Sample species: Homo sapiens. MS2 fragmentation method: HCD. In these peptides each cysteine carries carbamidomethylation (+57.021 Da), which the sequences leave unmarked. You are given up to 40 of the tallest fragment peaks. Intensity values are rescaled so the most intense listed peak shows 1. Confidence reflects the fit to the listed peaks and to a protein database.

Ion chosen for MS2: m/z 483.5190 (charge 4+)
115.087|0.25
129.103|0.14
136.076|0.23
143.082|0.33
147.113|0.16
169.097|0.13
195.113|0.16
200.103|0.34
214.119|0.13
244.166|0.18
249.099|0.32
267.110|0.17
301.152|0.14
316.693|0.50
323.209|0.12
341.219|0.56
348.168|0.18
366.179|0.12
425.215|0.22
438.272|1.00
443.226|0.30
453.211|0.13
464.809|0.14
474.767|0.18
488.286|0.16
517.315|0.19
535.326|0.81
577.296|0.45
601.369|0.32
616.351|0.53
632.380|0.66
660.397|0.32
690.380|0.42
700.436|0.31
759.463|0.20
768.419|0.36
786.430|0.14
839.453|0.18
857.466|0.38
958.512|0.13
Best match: AAAQTPPRPGPPSAPPPPPK [highly likely, 90%]
Molecular formula: C88H139N25O24
Theoretical neutral mass: 1930.0425 Da
Error: +2.3 ppm
Intensity explained: 52%
From protein: Epithelial sodium channel subunit delta (SCNN1D, P51172)
Position in protein: 187-206
Matched peaks:
115.087|0.25 <a2>
129.103|0.14 <y1-H2O>
136.076|0.23 <?>
143.082|0.33 <b2>
147.113|0.16 <y1>
169.097|0.13 <int AP>
195.113|0.16 <int PP>
200.103|0.34 <int AQ>
214.119|0.13 <b3>
244.166|0.18 <y2>
249.099|0.32 <?>
267.110|0.17 <?>
301.152|0.14 <int AQT>
316.693|0.50 <y6++>
323.209|0.12 <y3-H2O>
341.219|0.56 <y3>
348.168|0.18 <?>
366.179|0.12 <?>
425.215|0.22 <b5-H2O>
438.272|1.00 <y4>
443.226|0.30 <b5>
453.211|0.13 <?>
464.809|0.14 <?>
474.767|0.18 <?>
488.286|0.16 <?>
517.315|0.19 <?>
535.326|0.81 <y5>
577.296|0.45 <?>
601.369|0.32 <?>
616.351|0.53 <?>
632.380|0.66 <y6>
660.397|0.32 <?>
690.380|0.42 <?>
700.436|0.31 <?>
759.463|0.20 <?>
768.419|0.36 <?>
786.430|0.14 <?>
839.453|0.18 <?>
857.466|0.38 <?>
958.512|0.13 <?>